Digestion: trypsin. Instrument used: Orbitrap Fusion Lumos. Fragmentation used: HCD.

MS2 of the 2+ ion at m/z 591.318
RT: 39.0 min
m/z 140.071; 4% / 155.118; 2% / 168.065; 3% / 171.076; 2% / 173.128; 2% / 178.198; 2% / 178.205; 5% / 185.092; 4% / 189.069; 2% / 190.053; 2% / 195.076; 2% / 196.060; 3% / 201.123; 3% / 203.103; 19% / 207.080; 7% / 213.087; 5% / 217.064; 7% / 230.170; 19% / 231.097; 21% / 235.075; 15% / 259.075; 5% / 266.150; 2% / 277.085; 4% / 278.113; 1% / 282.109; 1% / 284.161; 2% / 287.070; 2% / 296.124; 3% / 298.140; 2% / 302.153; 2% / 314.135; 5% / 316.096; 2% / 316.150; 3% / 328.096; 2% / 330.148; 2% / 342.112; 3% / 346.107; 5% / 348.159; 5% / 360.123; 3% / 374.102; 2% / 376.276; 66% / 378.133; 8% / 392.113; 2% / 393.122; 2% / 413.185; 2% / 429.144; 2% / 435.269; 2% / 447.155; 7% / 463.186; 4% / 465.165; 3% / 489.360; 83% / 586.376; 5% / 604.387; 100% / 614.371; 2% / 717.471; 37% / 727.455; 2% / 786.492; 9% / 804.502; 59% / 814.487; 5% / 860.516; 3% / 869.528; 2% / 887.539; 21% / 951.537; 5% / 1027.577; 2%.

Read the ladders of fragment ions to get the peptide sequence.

Since the precursor at m/z 591.318 has charge 2+, its neutral mass is 1180.621 Da.

y series, read from the C-terminus, starting from water plus a proton (19.018):
y1 376.276: +357.258 = K(+229.16)
y2 489.360: +113.084 = L/I
y3 604.387: +115.027 = D
y4 717.471: +113.084 = L/I
y5 804.502: +87.031 = S
y6 951.537: +147.035 = M(+15.99)
Spacing between the final y ion and MH+: 230.09 = possibly E + T, or M + V

b series, read from the N-terminus, starting from a proton (1.007):
b2 231.097: +230.090 = possibly E + T, or M + V
b3 378.133: +147.036 = M(+15.99)
b4 465.165: +87.032 = S

Combined: [230.090 Da]M(ox)SLDLK(tmt). These steps give only the mass of each gap. Leu and Ile weigh the same, so both are written L.

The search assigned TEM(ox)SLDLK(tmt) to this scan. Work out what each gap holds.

TE accounts for the 230.090 gap (calc. 230.090).
Calculated mass 1180.621 Da; observed 1180.621 Da.

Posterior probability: 99%
Ions assigned:
- 173.128: internal-SL-CO
- 201.123: internal-SL
- 203.103: a2
- 207.080: internal-M(ox)S-CO
- 213.087: b2-H2O
- 217.064: internal-M(ox)S-H2O
- 230.170: intact tag
- 231.097: b2
- 235.075: internal-M(ox)S
- 259.075: internal-EM(ox)-H2O
- 277.085: internal-EM(ox)
- 298.140: internal-SLD-H2O
- 314.135: b3-CH4SO
- 316.150: internal-SLD
- 330.148: internal-M(ox)SL-H2O
- 348.159: internal-M(ox)SL
- 360.123: b3-H2O
- 376.276: y1
- 378.133: b3
- 447.155: b4-H2O
- 463.186: internal-M(ox)SLD
- 465.165: b4
- 489.360: y2
- 586.376: y3-H2O
- 604.387: y3
- 717.471: y4
- 786.492: y5-H2O
- 804.502: y5
- 887.539: y6-CH4SO
- 951.537: y6